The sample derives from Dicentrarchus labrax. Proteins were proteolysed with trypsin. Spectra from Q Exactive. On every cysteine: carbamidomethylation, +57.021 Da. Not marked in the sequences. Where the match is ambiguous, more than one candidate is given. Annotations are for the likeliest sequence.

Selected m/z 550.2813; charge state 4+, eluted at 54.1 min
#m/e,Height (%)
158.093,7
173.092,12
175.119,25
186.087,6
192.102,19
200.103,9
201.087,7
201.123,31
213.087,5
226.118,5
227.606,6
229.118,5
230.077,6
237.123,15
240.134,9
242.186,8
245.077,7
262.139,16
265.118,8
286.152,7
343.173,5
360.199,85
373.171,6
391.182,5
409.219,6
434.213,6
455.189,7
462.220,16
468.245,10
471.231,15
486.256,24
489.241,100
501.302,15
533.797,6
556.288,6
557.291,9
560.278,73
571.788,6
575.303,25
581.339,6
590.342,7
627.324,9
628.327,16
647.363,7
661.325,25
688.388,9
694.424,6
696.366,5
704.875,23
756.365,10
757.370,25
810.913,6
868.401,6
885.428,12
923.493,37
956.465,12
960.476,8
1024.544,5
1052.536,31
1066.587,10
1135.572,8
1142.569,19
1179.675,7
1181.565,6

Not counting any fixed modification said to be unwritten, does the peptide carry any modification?
No modifications to list.

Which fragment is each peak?
175.119: y1; 360.199: y3; 489.241: y4; 560.278: y5; 661.325: y6; 229.118: b2; 486.256: b4; 1066.587: b9; 533.797: b9^2; 1179.675: b10; 590.342: b10^2; 647.363: b12^2; 704.875: b13^2; 158.093: y1-17; 286.152: y2-17; 343.173: y3-17; 471.231: y4-18; 468.245: b4-18; 581.339: b10-18^2; 696.366: b13-17^2; 810.913: b15-18^2; 201.123: a2; 173.092: internal-TA; 186.087: internal-GQ; 201.087: internal-AE; 213.087: internal-PD; 230.077: internal-GGD; 242.186: internal-LK; 245.077: internal-DE; 694.424: internal-PDRVLI

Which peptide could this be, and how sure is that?
#1 DLKEPDRVLIGGDETAEGQR - almost certain, 99%
Likely interfering peptide: AAAQEAFFSR/2 at m/z 549.27, with 409.219: y3; 556.288: y4; 627.324: y5; 756.365: y6